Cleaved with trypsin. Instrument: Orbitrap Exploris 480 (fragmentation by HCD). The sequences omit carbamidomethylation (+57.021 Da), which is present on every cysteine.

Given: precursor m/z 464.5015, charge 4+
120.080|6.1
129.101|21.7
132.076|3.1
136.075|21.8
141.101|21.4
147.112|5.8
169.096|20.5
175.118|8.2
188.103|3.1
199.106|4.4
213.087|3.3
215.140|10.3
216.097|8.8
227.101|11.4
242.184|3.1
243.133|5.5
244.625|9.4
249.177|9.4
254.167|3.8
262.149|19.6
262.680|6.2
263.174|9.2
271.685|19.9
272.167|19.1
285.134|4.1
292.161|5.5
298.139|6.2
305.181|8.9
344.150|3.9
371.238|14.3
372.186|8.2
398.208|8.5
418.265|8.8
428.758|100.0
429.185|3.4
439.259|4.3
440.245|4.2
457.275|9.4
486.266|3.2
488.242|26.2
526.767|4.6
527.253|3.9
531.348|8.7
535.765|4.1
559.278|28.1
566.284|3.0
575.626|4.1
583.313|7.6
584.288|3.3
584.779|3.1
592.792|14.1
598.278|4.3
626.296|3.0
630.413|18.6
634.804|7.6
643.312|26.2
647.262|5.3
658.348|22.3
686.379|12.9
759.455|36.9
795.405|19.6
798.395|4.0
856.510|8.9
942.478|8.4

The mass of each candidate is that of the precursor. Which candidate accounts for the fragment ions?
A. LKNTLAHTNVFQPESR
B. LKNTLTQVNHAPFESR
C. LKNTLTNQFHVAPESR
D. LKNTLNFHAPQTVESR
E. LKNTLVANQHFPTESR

Option C.

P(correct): 0.99
Matched peaks:
175.118  y1
262.149  y2
488.242  y4
244.625  y4^2+
559.278  y5
658.348  y6
795.405  y7
398.208  y7^2+
942.478  y8
535.765  y9^2+
592.792  y10^2+
643.312  y11^2+
242.184  b2
457.275  b4
526.767  y9-H2O^2+
527.253  y9-NH3^2+
584.288  y10-NH3^2+
634.804  y11-NH3^2+
798.395  y14-H2O^2+
439.259  b4-H2O
440.245  b4-NH3
298.139  int(APE)
120.080  F immonium